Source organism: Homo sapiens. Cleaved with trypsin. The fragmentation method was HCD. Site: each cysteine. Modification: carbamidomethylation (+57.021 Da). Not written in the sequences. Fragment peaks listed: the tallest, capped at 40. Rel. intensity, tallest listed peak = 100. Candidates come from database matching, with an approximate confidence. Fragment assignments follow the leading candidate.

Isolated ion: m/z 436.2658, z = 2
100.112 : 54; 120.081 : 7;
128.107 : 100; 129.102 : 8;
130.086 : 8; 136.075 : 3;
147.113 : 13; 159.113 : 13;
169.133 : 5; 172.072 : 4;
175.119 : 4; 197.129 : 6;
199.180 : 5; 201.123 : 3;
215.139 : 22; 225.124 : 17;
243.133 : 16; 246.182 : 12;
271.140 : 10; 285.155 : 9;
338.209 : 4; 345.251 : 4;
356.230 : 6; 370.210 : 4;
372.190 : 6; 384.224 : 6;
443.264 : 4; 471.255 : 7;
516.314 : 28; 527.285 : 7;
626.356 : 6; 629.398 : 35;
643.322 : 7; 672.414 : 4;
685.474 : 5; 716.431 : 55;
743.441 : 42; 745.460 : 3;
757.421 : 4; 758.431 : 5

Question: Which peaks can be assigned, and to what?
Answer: y1 at 147.113, y2 at 246.182, y3 at 345.251, y5 at 516.314, y6 at 629.398, y7 at 716.431, b2 at 243.133, b5 at 527.285, b6 at 626.356, y1-H2O at 129.102, y1-NH3 at 130.086, b2-H2O at 225.124, b3-H2O at 338.209, a1 at 128.107, a2 at 215.139, int(GN) at 172.072, int(SI) at 201.123, int(GNV) at 271.140, int(IGN) at 285.155, int(GNVV) at 370.210, int(SIGN) at 372.190, int(IGNV) at 384.224

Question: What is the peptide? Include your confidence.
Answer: [Acetyl]-ISIGNVVK 99%